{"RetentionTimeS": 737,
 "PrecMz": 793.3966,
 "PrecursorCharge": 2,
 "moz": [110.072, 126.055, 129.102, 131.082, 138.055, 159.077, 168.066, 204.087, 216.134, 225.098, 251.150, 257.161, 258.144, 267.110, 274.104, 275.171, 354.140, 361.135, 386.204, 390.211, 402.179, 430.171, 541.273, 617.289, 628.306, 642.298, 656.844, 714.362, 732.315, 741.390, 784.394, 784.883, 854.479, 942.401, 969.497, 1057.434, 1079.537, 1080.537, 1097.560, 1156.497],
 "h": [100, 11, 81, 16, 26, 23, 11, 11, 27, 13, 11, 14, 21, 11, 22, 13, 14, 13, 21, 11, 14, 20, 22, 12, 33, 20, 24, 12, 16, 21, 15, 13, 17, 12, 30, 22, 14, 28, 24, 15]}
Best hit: SADSKQDLLSHEQK (firm, 99%)
Calculated monoisotopic mass: 1584.7744 Da
Precursor error: +2.7 ppm
Protein: Semenogelin-2 (SEMG2, Q02383)
Protein's organism: Homo sapiens
Cleavage: one end was not made by the enzyme
Peak labels:
* 110.072 = imm. H
* 129.102 = y1-18
* 628.306 = y5
* 969.497 = y8
* 1080.537 = y9-17
* 216.134 = SK internal
* 1097.560 = y9
* 656.844 = y11(2+)
* 159.077 = b2
* 541.273 = y4
* 274.104 = b3
* 386.204 = y3-18
* 741.390 = y6
* 258.144 = y2-17
* 854.479 = y7
* 732.315 = b7
* 131.082 = a2
* 784.394 = precursor-18(2+)
* 354.140 = SHE internal
* 257.161 = y2-18
* 361.135 = b4
* 275.171 = y2
* 784.883 = precursor-17(2+)
* 225.098 = SH internal
* 617.289 = b6
* 714.362 = y12(2+)
* 267.110 = HE internal

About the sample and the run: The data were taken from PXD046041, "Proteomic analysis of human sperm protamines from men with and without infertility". The sample material stems from Homo sapiens. Experimental condition: material: sperm; extract: acid-extracted protamines, gel bands of protamine 1 and 2. Digestion was done with trypsin. MS instrument: Orbitrap Fusion Lumos.